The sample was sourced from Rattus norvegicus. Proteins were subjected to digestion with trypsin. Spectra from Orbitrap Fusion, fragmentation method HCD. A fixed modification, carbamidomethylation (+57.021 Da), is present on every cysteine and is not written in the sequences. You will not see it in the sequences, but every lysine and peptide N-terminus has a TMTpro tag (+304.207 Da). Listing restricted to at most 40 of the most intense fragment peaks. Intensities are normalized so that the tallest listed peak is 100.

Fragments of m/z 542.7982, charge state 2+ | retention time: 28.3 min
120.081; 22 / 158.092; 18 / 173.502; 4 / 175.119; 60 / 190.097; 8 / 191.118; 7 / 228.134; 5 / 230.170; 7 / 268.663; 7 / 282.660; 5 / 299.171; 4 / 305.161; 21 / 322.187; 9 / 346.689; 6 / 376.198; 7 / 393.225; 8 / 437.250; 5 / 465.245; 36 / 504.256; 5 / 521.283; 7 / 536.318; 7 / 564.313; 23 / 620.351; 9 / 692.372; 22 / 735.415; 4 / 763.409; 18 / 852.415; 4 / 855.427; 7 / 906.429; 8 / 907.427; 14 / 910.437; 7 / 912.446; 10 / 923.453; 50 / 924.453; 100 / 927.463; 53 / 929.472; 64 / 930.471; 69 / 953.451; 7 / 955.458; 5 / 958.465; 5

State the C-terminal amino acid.
Arginine, R.

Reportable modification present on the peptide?
No modifications to list.

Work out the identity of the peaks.
175.119 y1, 564.313 b3, 692.372 b4, 120.081 Imm-F, 305.161 y2-17, 763.409 b5, 158.092 y1-17, 322.187 y2, 393.225 y3, 376.198 y3-17, 521.283 y4, 536.318 a3, 504.256 y4-17, 735.415 a5

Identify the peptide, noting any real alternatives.
MAGQAFR, 95%

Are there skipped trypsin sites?
No missed cleavages.

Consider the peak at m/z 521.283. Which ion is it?
The identity of the m/z 521.283 peak is y4: the last 4 residues (QAFR), charge 1+.

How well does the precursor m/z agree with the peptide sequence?
Calculated m/z: 542.7983; error: -0.1 ppm.

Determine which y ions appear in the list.
y1, y2, y3 and y4.